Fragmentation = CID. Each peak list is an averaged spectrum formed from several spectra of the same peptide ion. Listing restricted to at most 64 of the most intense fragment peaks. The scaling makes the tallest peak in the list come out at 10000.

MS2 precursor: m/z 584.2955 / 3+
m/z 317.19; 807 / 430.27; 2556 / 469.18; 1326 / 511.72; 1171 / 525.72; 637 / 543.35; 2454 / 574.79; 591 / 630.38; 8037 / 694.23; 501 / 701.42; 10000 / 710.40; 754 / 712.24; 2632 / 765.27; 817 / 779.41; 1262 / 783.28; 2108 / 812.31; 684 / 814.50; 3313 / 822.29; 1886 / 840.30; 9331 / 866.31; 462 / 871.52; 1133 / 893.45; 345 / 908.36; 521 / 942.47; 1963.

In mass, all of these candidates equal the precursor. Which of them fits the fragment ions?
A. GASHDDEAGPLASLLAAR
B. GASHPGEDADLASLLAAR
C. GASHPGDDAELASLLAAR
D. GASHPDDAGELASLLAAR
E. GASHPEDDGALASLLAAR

Answer: A

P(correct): 99%
Fragment matches: 317.19 is y3 | 430.27 is y4 | 469.18 is b10^2+ | 525.72 is b11^2+ | 543.35 is y5 | 630.38 is y6 | 694.23 is b7-H2O | 701.42 is y7 | 712.24 is b7 | 765.27 is b8-H2O | 783.28 is b8 | 812.31 is a9 | 814.50 is y8 | 822.29 is b9-H2O | 840.30 is b9